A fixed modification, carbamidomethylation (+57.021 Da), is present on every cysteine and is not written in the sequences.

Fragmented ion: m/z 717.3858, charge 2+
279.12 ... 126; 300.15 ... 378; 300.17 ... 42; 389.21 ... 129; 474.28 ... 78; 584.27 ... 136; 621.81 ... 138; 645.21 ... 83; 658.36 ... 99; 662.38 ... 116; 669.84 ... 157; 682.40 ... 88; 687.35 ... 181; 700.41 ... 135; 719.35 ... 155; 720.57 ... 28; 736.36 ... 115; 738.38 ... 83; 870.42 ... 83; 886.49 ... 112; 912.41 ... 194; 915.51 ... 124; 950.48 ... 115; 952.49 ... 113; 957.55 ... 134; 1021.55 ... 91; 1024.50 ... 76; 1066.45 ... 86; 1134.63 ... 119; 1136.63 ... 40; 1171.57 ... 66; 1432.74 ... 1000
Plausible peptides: {"AEVLAK[+86.0368]TM[+15.9949]VGQGK": "tentative"}
Precursor neutral mass: 1432.757 Da
Fragment matches: {"b3": 300.15, "y4": 389.21, "y7": 736.36, "y8-CH4SO": 886.49, "y8": 950.48, "y9": 1021.55, "y10": 1134.63}

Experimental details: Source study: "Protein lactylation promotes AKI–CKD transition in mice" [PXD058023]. This sample is of Mus musculus origin. Conditions of this sample: material: kidney. The enzyme used for digestion was trypsin. The measurements were made on timsTOF Pro. Multiply charged fragments may be listed at their singly charged m/z, since the data were charge-deconvoluted.